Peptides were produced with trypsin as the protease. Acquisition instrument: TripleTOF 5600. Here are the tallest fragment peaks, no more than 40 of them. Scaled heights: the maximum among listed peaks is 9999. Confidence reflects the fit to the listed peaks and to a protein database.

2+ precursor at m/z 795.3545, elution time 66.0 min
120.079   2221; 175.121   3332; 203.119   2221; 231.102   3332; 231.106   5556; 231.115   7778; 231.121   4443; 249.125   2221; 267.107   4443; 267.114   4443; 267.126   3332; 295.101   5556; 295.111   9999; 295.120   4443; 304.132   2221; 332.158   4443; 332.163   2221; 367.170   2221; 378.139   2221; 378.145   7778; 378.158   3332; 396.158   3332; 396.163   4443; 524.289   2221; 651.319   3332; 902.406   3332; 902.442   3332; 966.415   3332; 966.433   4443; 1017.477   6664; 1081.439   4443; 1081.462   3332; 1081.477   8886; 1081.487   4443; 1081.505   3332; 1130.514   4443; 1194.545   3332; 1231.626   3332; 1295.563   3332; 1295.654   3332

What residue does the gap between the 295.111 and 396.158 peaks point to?
The gap amounts to 101.047; the matching residue is threonine (T) at residue mass 101.048.

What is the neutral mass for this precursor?
That works out to 1588.694 Da: (m/z − 1.00728) × 2.

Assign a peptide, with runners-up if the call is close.
1) M[+15.9949]FTLDEADEM[+15.9949]LSR, 99%

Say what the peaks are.
  120.08 immonium F
  175.12 y(1)
  267.11 a(2)
  295.11 b(2)
  332.16 b(3)-CH4SO
  378.15 b(3)-H2O
  396.16 b(3)
  651.32 y(5)
  966.42 y(8)
  1081.44 y(9)
  1194.55 y(10)
  1295.56 y(11)

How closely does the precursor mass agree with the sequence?
m/z calculated: 795.3447. Resulting error: +12.3 ppm.

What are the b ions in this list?
b2 and b3.

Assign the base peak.
m/z 295.111 is identified as b(2), representing the first 2 residues (MF), charge 1+.

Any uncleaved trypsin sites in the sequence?
Missed cleavages: none.